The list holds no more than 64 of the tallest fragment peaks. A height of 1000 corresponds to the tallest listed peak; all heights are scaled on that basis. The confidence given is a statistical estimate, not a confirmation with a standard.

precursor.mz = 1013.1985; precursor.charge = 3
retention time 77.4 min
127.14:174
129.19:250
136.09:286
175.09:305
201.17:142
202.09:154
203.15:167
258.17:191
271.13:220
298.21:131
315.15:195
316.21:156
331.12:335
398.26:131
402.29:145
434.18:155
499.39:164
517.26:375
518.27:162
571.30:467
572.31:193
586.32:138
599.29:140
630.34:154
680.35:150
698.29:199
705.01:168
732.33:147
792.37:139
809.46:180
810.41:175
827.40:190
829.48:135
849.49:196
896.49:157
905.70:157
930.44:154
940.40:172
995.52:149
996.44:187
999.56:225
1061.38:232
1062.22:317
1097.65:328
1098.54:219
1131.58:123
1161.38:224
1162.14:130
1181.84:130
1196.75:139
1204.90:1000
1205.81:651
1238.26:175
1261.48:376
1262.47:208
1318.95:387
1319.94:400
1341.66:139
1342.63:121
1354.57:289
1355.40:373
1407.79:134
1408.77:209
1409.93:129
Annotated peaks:
m/z 829.48: y8
m/z 1407.79: y13
m/z 905.70: y17++
m/z 1061.38: y20++ +AQI
m/z 1161.38: y22++ +QA
m/z 1318.95: y25++ +DIS
m/z 1354.57: y26++ +A
m/z 203.15: b2 +AM
m/z 331.12: b3 +Q
m/z 402.29: b4 +A
m/z 1341.66: b13
m/z 827.40: b8-H2O
m/z 175.09: a2
m/z 517.26: y5 or b5
m/z 630.34: y6 or b6
m/z 1204.90: y23++ or b23++
m/z 1261.48: y24++ or b24++
m/z 1342.63: b13 isotope
Peptide candidates: {"AMQADISQAAQILSSDPSRTHQALGILSK": "strong, 90%"}
Mods: none
Calculated monoisotopic mass: 3036.5662 Da
Explained intensity: 34%
Backbone bonds with an ion: 9 of 28
Protein match: Lamina-associated polypeptide 2, isoform alpha (TMPO, P42166)
Position in protein: 592-620
Observed mass: 3036.574 Da
Stretches of unproven order: A1-M2, D5-S7, Q8-A9, A10-I12, S14-D16, P17-H21, Q22-K29

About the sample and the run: The sample originates from Homo sapiens. Recorded for this sample: strain: HEK; material: cell lysate; extract: GFP-Trap immunoprecipitation, on-bead trypsin/LysC digest; time: 2 days after transfection. Proteolytic enzyme: trypsin. The mass spectrometer used was Orbitrap Fusion, with HCD as the fragmentation method. Low-resolution MS/MS; allow 0.5 m/z on fragment masses.